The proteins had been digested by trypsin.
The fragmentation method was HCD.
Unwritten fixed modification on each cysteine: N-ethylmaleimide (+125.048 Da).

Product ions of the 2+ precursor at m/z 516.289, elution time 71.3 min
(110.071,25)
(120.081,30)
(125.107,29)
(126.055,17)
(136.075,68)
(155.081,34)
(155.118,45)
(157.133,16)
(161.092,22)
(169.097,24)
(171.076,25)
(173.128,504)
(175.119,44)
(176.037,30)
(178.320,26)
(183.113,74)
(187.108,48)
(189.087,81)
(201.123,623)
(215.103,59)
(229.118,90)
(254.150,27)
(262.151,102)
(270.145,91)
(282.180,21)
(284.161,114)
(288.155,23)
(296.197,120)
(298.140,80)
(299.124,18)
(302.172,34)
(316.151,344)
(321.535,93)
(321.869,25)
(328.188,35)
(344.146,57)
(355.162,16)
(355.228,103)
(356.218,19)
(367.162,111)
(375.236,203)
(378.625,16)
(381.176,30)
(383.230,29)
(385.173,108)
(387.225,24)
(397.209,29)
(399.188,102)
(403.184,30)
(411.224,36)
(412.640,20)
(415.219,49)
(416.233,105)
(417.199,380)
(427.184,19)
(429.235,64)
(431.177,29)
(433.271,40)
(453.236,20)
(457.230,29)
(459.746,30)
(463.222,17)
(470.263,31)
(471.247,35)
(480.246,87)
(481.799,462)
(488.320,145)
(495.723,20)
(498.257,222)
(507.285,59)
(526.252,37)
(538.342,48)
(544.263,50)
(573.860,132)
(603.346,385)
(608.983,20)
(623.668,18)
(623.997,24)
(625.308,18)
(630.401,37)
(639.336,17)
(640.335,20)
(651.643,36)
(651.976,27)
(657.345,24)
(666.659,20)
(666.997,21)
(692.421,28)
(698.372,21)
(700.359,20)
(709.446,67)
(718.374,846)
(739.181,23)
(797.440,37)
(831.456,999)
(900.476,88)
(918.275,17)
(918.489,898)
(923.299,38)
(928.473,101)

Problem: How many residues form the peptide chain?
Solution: 9 amino acid residues.

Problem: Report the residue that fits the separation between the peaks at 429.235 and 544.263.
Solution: The gap amounts to 115.028; the matching residue is aspartate (D) at residue mass 115.027.

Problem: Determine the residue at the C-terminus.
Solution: R, that is, arginine.

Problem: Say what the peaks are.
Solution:
mz,ion
831.456,y7
918.489,y8
718.374,y6
201.123,b2
173.128,a2
603.346,y5
316.151,int. SLD
375.236,y3
488.320,y4
296.197,b3-H2O
416.233,y7++
262.151,y2
229.118,int. LD
900.476,y8-H2O
298.140,int. SLD-H2O
183.113,b2-H2O
429.235,b4
507.285,precursor-H2O++
344.146,int. LDD
544.263,b5
175.119,y1
526.252,b5-H2O
411.224,b4-H2O
459.746,y8++
457.230,int. LDDI
431.177,int. SLDD
657.345,b6
700.359,y6-H2O
639.336,b6-H2O

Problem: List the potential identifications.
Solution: LSLDDIISR
Assignment confidence: 99%

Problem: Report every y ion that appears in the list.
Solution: y1, y2, y3, y4, y5, y6, y7 and y8.

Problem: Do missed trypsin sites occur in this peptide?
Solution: No missed sites.